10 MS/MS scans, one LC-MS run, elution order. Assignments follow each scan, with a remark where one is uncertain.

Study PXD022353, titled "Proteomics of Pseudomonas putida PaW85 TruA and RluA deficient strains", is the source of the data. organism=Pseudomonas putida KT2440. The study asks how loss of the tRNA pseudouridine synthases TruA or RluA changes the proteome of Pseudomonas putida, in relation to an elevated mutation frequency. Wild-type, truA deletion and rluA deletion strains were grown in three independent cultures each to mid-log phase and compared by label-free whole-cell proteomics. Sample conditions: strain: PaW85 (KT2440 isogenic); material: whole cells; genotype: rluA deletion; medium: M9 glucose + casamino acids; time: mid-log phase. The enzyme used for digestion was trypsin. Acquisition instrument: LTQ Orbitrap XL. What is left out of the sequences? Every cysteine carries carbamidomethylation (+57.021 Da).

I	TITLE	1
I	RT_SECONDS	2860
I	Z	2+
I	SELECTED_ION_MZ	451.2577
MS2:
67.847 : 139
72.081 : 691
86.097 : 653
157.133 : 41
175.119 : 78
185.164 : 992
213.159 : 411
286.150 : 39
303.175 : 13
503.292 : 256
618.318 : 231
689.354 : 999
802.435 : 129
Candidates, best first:
1. VLADTVQR	99%
Ion assignments: 72.081 immonium V; 86.097 immonium L/I; 175.119 y1; 185.164 a2; 213.159 b2; 286.150 y2-17; 303.175 y2; 503.292 y4; 618.318 y5; 689.354 y6; 802.435 y7

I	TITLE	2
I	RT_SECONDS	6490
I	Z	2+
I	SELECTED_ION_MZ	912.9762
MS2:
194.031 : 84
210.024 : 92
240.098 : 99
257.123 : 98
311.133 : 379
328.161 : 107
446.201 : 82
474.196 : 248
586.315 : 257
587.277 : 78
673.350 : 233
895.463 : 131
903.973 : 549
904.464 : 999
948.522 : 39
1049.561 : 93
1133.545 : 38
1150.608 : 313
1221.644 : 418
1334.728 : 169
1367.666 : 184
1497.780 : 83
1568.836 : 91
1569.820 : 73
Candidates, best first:
1. QQAYLATTFKSPENVK	99%
Ion assignments: 240.098 b2-17; 257.123 b2; 311.133 b3-17; 328.161 b3; 474.196 b4-17; 586.315 y5; 587.277 b5-17; 673.350 y6; 903.973 parent-18^2; 904.464 parent-17^2; 1049.561 y9; 1150.608 y10; 1221.644 y11; 1334.728 y12; 1497.780 y13; 1568.836 y14

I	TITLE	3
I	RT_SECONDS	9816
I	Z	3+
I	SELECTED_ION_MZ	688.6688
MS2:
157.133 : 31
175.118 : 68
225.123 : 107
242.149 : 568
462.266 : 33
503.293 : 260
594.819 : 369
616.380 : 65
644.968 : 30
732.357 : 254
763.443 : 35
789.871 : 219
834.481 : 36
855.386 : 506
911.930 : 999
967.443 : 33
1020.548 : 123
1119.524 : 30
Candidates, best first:
1. IQIMDAENRPMFDIGSAR	45%
2. IQIMDAENRPMFDLGSAR	45%
Ion assignments, assuming the first: 175.118 y1; 225.123 b2-17; 242.149 b2; 503.293 y5; 732.357 y13^2; 789.871 y14^2; 855.386 y15^2; 911.930 y16^2; 967.443 y17-17^2

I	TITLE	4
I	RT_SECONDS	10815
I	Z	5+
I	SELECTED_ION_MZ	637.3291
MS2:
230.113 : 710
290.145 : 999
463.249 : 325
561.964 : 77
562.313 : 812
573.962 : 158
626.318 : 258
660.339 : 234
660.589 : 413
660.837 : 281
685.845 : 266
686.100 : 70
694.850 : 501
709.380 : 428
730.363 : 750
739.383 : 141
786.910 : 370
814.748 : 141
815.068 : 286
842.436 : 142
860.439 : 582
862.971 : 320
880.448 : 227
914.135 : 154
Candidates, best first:
1. TQTLTPVHEVNSGVFLAHATIYRELDDR	90%
Ion assignments: 230.113 b2; 290.145 y2; 573.962 y14^3; 626.318 y10^2; 685.845 y11-18^2; 694.850 y11^2; 730.363 y12^2; 786.910 y13^2; 814.748 y21^3; 860.439 y14^2

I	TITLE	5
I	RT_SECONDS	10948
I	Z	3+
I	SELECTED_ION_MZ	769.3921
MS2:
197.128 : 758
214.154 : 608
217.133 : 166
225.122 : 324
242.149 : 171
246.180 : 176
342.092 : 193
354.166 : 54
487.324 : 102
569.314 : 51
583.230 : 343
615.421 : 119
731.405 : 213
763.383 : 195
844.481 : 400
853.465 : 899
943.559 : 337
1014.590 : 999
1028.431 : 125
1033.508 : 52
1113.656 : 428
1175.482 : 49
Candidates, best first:
1. QLEDDPFSNFVAVNDKGAIVK	99%
Ion assignments: 214.154 a2; 225.122 b2-17; 242.149 b2; 246.180 y2; 354.166 b3-17; 487.324 y5; 583.230 b5-18; 615.421 y6; 731.405 y14^2; 763.383 parent-18^3; 844.481 y8; 853.465 y16^2; 943.559 y9; 1014.590 y10; 1028.431 b9-18; 1113.656 y11; 1175.482 b10-18

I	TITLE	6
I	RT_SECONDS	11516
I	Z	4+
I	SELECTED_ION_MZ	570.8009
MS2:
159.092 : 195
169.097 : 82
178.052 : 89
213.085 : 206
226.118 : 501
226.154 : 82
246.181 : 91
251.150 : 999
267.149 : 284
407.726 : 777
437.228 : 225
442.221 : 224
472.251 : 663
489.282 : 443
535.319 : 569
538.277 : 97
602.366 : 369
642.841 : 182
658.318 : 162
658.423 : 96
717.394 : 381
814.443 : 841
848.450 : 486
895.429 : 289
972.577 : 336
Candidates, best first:
1. LHWTIDEPKFQAPDLGWVK	99%
Ion assignments: 159.092 immonium W; 169.097 int(AP); 213.085 int(PD); 226.154 int(PK); 246.181 y2; 251.150 b2; 407.726 y7^2; 437.228 b3; 472.251 y4-17; 489.282 y4; 538.277 b4; 602.366 y5; 717.394 y6; 814.443 y7; 895.429 b7

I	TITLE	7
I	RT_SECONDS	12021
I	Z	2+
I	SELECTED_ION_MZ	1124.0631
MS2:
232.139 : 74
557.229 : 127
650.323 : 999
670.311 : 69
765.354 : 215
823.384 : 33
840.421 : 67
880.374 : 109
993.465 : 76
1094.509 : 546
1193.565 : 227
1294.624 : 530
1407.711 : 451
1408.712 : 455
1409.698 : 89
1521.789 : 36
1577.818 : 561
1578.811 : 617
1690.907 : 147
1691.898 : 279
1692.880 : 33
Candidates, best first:
1. ANDQQLGLLTVTLDDPTGYGR	99%
Ion assignments: 232.139 y2; 557.229 b5; 650.323 y6; 670.311 b6; 765.354 y7; 823.384 b8-17; 840.421 b8; 880.374 y8; 993.465 y9; 1094.509 y10; 1193.565 y11; 1294.624 y12; 1407.711 y13; 1408.712 y13 isotope; 1577.818 y15; 1578.811 y15 isotope; 1690.907 y16; 1691.898 y16 isotope

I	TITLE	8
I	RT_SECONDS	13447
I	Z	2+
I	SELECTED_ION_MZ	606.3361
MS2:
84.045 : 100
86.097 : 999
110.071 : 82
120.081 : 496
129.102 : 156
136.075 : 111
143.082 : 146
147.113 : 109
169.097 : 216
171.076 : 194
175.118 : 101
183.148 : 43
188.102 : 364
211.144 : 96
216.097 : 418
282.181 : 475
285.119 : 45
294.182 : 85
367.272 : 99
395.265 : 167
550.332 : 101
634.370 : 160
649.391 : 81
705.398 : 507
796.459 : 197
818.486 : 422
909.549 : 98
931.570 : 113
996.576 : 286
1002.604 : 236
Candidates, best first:
1. NTSLFIELFK	99%
Ion assignments: 84.045 immonium E-18; 86.097 immonium L/I; 120.081 immonium F; 129.102 y1-18; 147.113 y1; 188.102 a2; 216.097 b2; 285.119 b3-18; 294.182 y2; 649.391 y5; 796.459 y6; 909.549 y7; 996.576 y8
Probably co-isolated: LPALLAFAGIAR (2+), giving 175.118 y1; 211.144 b2; 282.181 b3; 395.265 b4; 634.370 y6; 705.398 y7; 818.486 y8; 931.570 y9; 1002.604 y10

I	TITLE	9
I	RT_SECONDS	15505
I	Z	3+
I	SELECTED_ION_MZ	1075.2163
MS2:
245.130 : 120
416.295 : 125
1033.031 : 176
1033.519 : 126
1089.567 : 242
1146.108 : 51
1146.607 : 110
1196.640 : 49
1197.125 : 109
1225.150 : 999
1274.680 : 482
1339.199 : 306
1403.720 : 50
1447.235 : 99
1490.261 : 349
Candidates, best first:
1. MISSQEVGTLITALGCGIGREEYNIDKLR	90%
Ion assignments: 245.130 b2; 416.295 y3; 1033.031 y18^2; 1033.519 y8-17; 1089.567 y19^2; 1146.108 y20^2; 1146.607 y20^2 isotope; 1196.640 y21^2; 1225.150 y22^2; 1274.680 y23^2; 1339.199 y24^2; 1490.261 y27^2

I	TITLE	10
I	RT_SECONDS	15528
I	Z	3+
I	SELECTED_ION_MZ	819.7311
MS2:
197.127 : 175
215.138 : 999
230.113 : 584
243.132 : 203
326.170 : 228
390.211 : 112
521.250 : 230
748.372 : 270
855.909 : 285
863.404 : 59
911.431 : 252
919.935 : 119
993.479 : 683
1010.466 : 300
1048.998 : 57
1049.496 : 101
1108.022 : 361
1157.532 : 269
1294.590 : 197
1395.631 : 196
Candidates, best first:
1. EITQFQTTLTHFFDQVMGASR	99%
Ion assignments: 215.138 a2; 230.113 int(TQ); 243.132 b2; 326.170 b3-18; 390.211 y4; 521.250 y5; 748.372 y7; 855.909 y15^2; 863.404 y8; 911.431 y16-17^2; 919.935 y16^2; 993.479 y17^2; 1010.466 y9; 1048.998 y18-17^2; 1049.496 y18-17^2 isotope; 1108.022 y19^2; 1157.532 y10; 1294.590 y11; 1395.631 y12